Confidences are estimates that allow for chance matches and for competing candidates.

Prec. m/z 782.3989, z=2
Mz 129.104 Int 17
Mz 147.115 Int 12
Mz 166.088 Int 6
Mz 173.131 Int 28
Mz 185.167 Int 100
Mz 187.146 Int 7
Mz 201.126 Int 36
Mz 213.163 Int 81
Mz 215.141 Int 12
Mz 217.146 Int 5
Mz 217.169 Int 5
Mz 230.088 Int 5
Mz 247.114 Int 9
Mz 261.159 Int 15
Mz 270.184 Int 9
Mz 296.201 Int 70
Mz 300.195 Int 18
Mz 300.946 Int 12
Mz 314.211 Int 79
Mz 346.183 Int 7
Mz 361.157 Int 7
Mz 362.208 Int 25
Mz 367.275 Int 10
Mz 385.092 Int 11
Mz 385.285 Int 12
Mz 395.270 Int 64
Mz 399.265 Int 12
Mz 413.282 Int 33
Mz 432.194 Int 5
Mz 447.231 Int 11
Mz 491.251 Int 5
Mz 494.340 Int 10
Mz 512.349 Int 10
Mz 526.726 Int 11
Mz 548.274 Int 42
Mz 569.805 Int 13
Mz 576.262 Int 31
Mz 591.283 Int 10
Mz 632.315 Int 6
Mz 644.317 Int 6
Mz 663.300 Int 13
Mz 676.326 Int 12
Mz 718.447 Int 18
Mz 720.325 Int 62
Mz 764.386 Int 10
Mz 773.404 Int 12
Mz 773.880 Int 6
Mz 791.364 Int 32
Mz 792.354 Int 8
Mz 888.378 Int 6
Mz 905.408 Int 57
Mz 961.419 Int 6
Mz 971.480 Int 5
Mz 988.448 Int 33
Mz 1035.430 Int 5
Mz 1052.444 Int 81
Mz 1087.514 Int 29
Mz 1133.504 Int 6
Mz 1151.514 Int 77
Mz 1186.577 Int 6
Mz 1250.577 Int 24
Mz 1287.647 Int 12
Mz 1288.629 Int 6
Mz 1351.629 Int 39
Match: VITVVM[Oxidation]NAGDGETNK, firm
PTMs: oxidation on M6; Elemental formula: C64H110N18O25S; Calculated mass: 1562.7610 Da; Error: +14.2 ppm; Matched intensity: 87%; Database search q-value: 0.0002; Protein's organism: Carnobacterium maltaromaticum
Marked peaks:
147.115 y1
261.159 y2
362.208 y3
491.251 y4
548.274 y5
663.300 y6
720.325 y7
791.364 y8
905.408 y9
1052.444 y10
526.726 y10^2+
1151.514 y11
576.262 y11^2+
1250.577 y12
1351.629 y13
676.326 y13^2+
213.163 b2
314.211 b3
413.282 b4
512.349 b5
129.104 y1-H2O
888.378 y9-NH3
988.448 y10-CH4SO
1087.514 y11-CH4SO
1133.504 y11-H2O
1186.577 y12-CH4SO
644.317 y13-CH4SO^2+
296.201 b3-H2O
395.270 b4-H2O
494.340 b5-H2O
185.167 a2
385.285 a4
773.880 p-NH3^2+
173.131 TV-CO internal
187.146 IT-CO internal
201.126 TV internal
215.141 IT internal
247.114 VM[Oxidation] internal
300.195 TVV internal
346.183 VVM[Oxidation] internal
361.157 VM[Oxidation]N internal
432.194 VM[Oxidation]NA internal
447.231 TVVM[Oxidation] internal

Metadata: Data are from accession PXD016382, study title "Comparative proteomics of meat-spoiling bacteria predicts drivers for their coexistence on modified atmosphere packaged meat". Conditions of this sample: material: bacterial cells; medium: meat simulation medium; time: exponential growth phase. Digested with trypsin. Instrument used: Q Exactive HF-X. Fragmentation used: HCD.